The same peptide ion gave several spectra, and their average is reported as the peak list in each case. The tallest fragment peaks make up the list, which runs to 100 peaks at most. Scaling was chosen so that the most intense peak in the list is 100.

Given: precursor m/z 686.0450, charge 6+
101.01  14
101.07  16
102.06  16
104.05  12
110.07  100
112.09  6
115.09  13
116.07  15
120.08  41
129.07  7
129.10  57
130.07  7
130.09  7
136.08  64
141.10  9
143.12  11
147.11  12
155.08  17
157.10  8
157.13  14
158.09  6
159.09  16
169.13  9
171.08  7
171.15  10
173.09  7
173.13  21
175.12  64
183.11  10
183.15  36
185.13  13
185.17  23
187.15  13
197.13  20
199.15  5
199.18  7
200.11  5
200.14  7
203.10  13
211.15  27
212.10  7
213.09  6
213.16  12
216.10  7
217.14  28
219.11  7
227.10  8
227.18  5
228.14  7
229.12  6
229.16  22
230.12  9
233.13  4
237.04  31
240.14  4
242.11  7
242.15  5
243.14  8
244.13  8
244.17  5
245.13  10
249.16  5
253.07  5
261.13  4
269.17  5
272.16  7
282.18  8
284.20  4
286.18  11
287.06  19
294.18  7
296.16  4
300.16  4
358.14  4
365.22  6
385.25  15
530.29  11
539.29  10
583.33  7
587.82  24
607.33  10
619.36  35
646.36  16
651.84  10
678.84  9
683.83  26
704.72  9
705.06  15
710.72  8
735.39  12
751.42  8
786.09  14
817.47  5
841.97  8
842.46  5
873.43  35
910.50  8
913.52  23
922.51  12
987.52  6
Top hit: RLN[+0.9840]TPPAPHGEGELIVHPITPQPIGVVTIYPGISADVVR [0.60]
Labelled peaks: 101.07 immonium Q, 102.06 immonium E, 110.07 immonium H, 112.09 immonium R-NH3, 136.08 immonium Y, 158.09 y1-NH3, 175.12 y1, 272.16 int ISA, 296.16 int TPP, 300.16 int GEL, 530.29 y10-NH3²⁺, 583.33 b5, 607.33 b17³⁺, 646.36 y6, 751.42 b7, 786.09 b22³⁺, 841.97 b16²⁺, 842.46 b16²⁺+i, 910.50 b17²⁺, 913.52 y9

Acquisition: Taxonomy: Escherichia coli. Ion dissociation was performed by HCD.